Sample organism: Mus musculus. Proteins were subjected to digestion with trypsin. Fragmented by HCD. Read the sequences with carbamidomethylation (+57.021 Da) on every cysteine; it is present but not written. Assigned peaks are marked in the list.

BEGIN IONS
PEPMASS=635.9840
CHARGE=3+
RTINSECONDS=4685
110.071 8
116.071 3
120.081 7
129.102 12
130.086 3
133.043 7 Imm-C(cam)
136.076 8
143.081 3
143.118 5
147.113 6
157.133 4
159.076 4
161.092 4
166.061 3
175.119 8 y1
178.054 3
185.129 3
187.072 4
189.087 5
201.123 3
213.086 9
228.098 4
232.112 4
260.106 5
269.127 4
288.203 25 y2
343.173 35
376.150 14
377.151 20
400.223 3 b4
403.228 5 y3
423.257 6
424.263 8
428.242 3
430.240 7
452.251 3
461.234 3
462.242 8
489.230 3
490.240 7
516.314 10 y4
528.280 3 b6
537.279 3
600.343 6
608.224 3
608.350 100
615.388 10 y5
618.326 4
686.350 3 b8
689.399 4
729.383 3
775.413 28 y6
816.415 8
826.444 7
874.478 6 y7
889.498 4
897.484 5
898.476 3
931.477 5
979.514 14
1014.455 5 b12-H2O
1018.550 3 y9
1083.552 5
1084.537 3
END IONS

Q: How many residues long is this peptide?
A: It contains 19 residues.

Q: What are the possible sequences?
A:
1. GDKVGASASDGSVCVLDLR, 99%